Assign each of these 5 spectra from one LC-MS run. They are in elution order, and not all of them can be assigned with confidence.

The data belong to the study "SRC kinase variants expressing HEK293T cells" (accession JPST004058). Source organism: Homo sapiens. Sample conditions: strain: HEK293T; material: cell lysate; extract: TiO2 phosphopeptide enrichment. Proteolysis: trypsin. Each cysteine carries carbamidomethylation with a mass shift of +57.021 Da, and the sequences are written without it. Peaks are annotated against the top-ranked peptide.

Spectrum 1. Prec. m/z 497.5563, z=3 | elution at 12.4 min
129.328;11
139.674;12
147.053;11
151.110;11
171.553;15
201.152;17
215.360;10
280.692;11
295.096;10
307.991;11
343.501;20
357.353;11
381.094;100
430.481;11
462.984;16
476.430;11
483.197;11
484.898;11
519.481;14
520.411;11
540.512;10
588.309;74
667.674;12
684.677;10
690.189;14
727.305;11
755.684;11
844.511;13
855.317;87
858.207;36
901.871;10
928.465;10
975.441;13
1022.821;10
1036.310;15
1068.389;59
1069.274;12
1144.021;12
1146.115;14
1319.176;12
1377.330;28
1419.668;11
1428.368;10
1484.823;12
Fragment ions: b2 = 381.094; y5 = 588.309
Rank 1: Y(ph)HTINGHNAEVR
Match probability: 0.60
Observed mass: 1489.647 Da

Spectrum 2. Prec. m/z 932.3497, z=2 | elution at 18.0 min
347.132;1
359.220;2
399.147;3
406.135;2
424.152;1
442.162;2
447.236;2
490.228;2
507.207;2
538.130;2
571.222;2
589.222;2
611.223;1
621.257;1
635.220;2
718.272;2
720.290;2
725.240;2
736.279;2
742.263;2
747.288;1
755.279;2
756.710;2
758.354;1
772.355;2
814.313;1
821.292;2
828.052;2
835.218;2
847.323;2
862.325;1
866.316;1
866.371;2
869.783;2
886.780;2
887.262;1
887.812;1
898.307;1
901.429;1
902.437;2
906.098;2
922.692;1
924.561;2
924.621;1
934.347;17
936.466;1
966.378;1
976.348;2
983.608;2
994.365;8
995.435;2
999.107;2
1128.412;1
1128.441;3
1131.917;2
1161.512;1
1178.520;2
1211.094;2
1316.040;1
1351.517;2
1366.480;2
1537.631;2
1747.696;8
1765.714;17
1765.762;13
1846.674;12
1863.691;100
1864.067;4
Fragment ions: precursor = 1863.691; b9 = 994.365; b7-H2O = 718.272; b7 = 736.279; b8-H2O = 847.323; b9-H2O = 976.348; y6-NH3 = 725.240; y8-H3PO4 = 772.355; b5-H2O = 442.162; y6 = 742.263; y10 = 1128.412
Rank 1: TEDGGEFEEGAS(ph)ENNAK
Match probability: 0.60
Observed mass: 1862.685 Da

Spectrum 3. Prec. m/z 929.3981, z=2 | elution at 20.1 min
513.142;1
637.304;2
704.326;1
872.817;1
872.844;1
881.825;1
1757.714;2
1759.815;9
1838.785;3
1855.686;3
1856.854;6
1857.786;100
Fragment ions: precursor = 1857.786; b5 = 637.304; y6 = 704.326
Rank 1: RS(ph)LTVSDDAESSEPER
Match probability: 0.35
Lower-ranked matches: RSLT(ph)VSDDAESSEPER, probability 0.15; RSLTVS(ph)DDAESSEPER, probability 0.05
Observed mass: 1856.782 Da

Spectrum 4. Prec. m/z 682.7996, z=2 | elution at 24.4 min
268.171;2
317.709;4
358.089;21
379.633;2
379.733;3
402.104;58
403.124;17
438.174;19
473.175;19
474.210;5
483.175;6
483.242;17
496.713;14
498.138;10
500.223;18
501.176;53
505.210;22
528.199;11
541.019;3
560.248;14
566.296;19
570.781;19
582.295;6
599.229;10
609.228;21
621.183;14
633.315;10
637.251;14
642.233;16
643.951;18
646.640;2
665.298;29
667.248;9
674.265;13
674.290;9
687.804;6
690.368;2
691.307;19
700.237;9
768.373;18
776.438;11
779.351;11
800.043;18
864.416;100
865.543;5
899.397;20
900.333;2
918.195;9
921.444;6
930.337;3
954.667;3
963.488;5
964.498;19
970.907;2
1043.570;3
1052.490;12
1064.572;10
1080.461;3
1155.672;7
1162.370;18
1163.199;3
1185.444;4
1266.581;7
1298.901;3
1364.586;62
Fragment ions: y7 = 864.416; precursor = 1364.586; b3 = 402.104; b4 = 501.176; y4 = 566.296; precursor-NH3++ = 674.290; b6-H2O = 667.248; y8 = 963.488
Rank 1: TGY(ph)VPSNYVER
Match probability: 0.90
Elemental formula: C57H86N15O22P | Monoisotopic mass: 1363.5809 Da | Precursor mass error: +2.7 ppm | Protein: Cytoplasmic protein NCK2 (NCK2, O43639) | Taxon: Homo sapiens | Observed mass: 1363.585 Da

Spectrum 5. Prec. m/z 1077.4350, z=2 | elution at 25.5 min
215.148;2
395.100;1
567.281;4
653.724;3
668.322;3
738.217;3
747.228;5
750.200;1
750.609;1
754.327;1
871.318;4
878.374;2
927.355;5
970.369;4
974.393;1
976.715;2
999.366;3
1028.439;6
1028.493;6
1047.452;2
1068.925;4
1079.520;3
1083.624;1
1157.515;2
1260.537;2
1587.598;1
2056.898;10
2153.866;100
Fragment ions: precursor = 2153.866; precursor-H3PO4++ = 1028.439; y16++ = 970.369; precursor-NH3++ = 1068.925; y4 = 567.281; y5 = 668.322; b10 = 1047.452; b14 = 1587.598
Rank 1: LTSIGSDEDEET(ph)ETYQEK
Match probability: 0.50
Lower-ranked matches: LTSIGS(ph)DEDEETETYQEK, probability 0.05
Observed mass: 2152.855 Da